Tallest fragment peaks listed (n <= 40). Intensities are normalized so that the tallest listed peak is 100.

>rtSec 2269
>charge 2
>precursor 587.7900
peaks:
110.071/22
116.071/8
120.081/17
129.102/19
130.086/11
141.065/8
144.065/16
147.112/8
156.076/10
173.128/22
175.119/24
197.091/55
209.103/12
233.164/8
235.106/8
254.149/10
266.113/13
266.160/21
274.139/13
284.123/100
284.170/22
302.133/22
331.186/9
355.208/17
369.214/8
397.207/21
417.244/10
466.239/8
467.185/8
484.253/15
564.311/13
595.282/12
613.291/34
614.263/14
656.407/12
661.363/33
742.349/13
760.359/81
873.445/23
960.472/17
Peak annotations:
- b3-H2O, 284.123
- y6, 760.359
- b2-H2O, 197.091
- y5, 613.291
- y7, 873.445
- Imm-H, 110.071
- y2, 284.170
- b3, 302.133
- b4-H2O, 397.207
- y2-H2O, 266.160
- y1-H2O, 129.102
- y8, 960.472
- Imm-F, 120.081
- y3, 355.208
- b1, 144.065
- y4, 484.253
- a3, 274.139
- y6-H2O, 742.349
- y5-H2O, 595.282
- int AH, 209.103
- y1-NH3, 130.086
- y1, 147.112
- a1, 116.071
- int EEAH, 467.185
- y4-H2O, 466.239
Call: [+42.0106]-TASLFEEAHK, secure, 99%
Modifications: acetylation on the N-terminus | Chemical formula: C52H79N13O18

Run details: Sample from Homo sapiens. Fragmented using HCD.